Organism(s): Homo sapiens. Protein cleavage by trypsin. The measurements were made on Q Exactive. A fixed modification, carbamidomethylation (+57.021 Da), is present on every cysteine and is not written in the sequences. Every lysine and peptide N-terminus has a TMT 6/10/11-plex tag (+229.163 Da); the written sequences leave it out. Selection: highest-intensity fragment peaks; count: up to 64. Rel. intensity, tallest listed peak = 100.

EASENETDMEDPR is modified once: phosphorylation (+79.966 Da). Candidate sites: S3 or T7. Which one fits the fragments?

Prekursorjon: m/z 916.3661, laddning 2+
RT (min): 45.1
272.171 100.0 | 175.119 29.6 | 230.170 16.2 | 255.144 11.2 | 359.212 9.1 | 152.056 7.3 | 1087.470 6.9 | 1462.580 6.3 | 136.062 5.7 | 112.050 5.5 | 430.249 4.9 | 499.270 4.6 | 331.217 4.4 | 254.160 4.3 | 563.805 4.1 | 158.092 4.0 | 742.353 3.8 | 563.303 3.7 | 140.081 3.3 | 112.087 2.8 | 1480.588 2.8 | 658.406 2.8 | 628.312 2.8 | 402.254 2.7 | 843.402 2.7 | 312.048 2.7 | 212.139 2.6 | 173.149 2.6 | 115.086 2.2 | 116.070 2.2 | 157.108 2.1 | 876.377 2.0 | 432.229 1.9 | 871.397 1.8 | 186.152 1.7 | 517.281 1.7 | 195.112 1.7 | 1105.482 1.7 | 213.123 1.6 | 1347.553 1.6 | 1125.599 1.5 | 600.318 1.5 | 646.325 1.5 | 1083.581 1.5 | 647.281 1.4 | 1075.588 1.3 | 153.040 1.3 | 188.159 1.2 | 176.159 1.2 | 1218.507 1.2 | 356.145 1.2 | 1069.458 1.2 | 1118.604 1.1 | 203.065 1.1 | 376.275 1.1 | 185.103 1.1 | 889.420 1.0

There is a fit between b3 at 517.281 and b4 at 646.325 and T7, and none between b3 at 517.281 and b4 at 646.325 and S3. The answer is T7, corresponding to EASENET(+79.97)DMEDPR.

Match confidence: confident
Fragment assignments:
175.119: y1
272.171: y2
647.281: y5
359.212: b1
430.249: b2
517.281: b3
646.325: b4
157.108: y1-H2O
158.092: y1-NH3
254.160: y2-H2O
255.144: y2-NH3
499.270: b3-H2O
628.312: b4-H2O
742.353: b5-H2O
871.397: b6-H2O
1087.470: b8-H3PO4
1218.507: b9-H3PO4
1347.553: b10-H3PO4
1462.580: b11-H3PO4
331.217: a1
402.254: a2
112.087: imm. R-NH3
230.170: intact tag